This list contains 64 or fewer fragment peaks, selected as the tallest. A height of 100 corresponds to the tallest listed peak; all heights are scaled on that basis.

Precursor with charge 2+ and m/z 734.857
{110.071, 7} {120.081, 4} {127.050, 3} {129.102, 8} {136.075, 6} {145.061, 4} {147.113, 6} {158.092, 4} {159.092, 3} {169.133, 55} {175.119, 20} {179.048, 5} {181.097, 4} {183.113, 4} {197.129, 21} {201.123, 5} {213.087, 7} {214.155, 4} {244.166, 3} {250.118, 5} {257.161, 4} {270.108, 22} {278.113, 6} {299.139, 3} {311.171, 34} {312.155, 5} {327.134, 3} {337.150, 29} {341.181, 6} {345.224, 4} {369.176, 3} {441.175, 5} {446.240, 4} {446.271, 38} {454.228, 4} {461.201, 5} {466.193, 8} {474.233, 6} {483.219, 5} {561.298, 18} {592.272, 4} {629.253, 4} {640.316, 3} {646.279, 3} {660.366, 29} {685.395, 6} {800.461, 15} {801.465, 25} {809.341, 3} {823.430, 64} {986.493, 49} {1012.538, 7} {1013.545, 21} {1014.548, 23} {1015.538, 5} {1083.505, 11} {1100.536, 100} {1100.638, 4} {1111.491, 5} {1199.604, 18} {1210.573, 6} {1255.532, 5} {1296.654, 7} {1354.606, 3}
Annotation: 1100.536 -> y9; 823.430 -> y7; 169.133 -> internal PV-CO; 986.493 -> y8; 446.271 -> y4; 311.171 -> internal PVN; 660.366 -> y6; 270.108 -> b3; 197.129 -> internal PV; 175.119 -> y1; 561.298 -> y5; 1199.604 -> y10; 1083.505 -> y9-NH3; 466.193 -> b5-NH3; 213.087 -> internal DP; 1296.654 -> y11; 278.113 -> internal NY; 136.075 -> imm. Y; 341.181 -> a4; 474.233 -> internal PVNY; 250.118 -> internal NY-CO; 483.219 -> b5; 441.175 -> internal NYY; 312.155 -> internal DPV; 145.061 -> a2; 345.224 -> y3; 257.161 -> y2-NH3; 158.092 -> y1-NH3; 629.253 -> b6-NH3; 299.139 -> internal YY-CO; 369.176 -> b4; 327.134 -> internal YY; 640.316 -> y11-NH3++; 646.279 -> b6; 809.341 -> b7
Matches:
- GDPVNYYVDTAVR, 99%
Modified residues: none; Chemical formula: C65H97N17O22; Share of listed intensity explained: 72%; Bonds covered: 10 of 12; Observed mass: 1467.699 Da; Order taken from the database: G1-D2, A11-V12

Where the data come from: Organism: Homo sapiens. The experiment used HCD for fragmentation.